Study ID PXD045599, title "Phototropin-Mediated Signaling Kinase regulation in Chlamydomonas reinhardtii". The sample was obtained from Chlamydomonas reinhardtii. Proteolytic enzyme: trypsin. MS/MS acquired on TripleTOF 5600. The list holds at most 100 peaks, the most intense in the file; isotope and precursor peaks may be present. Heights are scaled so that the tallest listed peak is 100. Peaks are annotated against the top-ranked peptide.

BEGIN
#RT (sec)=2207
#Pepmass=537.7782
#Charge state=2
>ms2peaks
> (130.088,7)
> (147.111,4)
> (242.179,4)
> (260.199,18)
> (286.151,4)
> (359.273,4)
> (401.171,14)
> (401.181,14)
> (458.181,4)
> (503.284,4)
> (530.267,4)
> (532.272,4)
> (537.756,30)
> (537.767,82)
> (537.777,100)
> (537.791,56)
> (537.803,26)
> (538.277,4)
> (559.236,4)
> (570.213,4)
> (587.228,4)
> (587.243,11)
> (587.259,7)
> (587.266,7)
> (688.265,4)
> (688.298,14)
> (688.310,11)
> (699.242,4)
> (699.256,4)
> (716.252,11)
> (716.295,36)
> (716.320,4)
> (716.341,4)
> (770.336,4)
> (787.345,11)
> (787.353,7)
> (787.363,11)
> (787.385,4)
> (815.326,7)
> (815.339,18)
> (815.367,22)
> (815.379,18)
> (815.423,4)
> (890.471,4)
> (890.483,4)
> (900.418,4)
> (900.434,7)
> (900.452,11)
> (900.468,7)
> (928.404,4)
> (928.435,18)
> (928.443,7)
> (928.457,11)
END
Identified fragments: y1 147.111, y2 260.199, b2 286.151, b3 401.181, b5 587.243, b6 716.295, b7 815.339, b8 928.435, y1-NH3 130.088, y8-H2O 900.434, b5-NH3 570.213, b6-NH3 699.256, a7 787.363, p++ 537.777, p++ isotope 538.277
Candidate: REDGEEVIK, firm, 99%
Mods: none | Precursor mass error: +6.1 ppm | Explained intensity: 38% | Bonds covered: 6 of 8 | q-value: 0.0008 | Protein match: Uncharacterized protein (CHLRE_05g233050v5, A8JG73) | Position in protein: 118-126 | Observed mass: 1073.542 Da | Residues the ladder does not order: R1-E2, G4-E5